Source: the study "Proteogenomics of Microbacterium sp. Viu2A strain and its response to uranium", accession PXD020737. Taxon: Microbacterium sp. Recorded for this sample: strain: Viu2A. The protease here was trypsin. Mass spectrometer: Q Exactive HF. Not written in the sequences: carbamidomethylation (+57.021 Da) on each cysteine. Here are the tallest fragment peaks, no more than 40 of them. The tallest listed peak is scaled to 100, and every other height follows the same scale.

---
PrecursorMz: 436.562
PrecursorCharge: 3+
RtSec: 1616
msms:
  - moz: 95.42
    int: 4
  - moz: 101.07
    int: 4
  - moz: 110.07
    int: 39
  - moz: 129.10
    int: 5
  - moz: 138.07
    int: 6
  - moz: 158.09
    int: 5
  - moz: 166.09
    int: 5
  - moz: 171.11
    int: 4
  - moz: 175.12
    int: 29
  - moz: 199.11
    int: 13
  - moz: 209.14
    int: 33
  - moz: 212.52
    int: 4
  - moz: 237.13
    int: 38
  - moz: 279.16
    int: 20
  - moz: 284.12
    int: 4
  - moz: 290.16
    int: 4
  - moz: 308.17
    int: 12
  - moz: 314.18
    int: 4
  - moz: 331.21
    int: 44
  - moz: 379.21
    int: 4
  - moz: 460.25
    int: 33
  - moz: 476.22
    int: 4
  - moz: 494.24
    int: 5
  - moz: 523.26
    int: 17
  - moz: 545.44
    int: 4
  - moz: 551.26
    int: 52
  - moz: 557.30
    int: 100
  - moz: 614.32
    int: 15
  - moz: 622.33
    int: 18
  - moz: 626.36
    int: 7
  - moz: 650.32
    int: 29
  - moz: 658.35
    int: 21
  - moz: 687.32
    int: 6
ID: HVAADGVTPEGVR
Confidence in the match: 99%
Not ruled out: nothing close
Elemental formula: C55H90N18O19; Matched intensity: 90%; Backbone bonds with an ion: 10 of 12; Measured neutral mass: 1306.664 Da
Peak annotations: 175.12 = y1; 331.21 = y3; 460.25 = y4; 557.30 = y5; 279.16 = y5 2+; 658.35 = y6; 237.13 = b2; 308.17 = b3; 379.21 = b4; 494.24 = b5; 551.26 = b6; 650.32 = b7; 158.09 = y1-NH3; 314.18 = y3-NH3; 290.16 = b3-H2O; 476.22 = b5-H2O; 209.14 = a2; 523.26 = a6; 622.33 = a7; 171.11 = int. VA; 199.11 = int. TP; 284.12 = int. PEG; 110.07 = immonium H